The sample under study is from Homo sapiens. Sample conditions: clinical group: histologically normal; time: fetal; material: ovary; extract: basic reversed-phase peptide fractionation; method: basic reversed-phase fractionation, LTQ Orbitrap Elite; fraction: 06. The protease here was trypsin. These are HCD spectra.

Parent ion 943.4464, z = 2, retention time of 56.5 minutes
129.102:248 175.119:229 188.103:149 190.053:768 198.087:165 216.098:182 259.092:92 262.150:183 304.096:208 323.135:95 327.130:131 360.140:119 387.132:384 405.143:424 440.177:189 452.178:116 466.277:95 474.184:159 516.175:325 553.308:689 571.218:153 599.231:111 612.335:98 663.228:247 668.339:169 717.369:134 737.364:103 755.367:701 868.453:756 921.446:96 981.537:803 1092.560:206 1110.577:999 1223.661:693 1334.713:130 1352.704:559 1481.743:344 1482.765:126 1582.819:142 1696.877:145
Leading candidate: [Acetyl]-M[Oxidation]NTEELELLSDSKYR, near certain
Formula: C79H128N20O31S
From protein: Protein DOP1A (DOP1A, Q5JWR5)
Measured neutral mass: 1884.878 Da
Order not shown by the fragments: K13-Y14
What each peak is:
175.119	y1
188.103	NT-CO internal
190.053	b1
198.087	NT-H2O internal
216.098	NT internal
259.092	EE internal
304.096	b2
360.140	TEE internal
387.132	b3-H2O
405.143	b3
466.277	y3
474.184	NTEE internal
516.175	b4-H2O
553.308	y4
599.231	b5-CH4SO
612.335	y10++
663.228	b5
668.339	y5
755.367	y6
868.453	y7
981.537	y8
1092.560	y9-H2O
1110.577	y9
1223.661	y10
1352.704	y11
1481.743	y12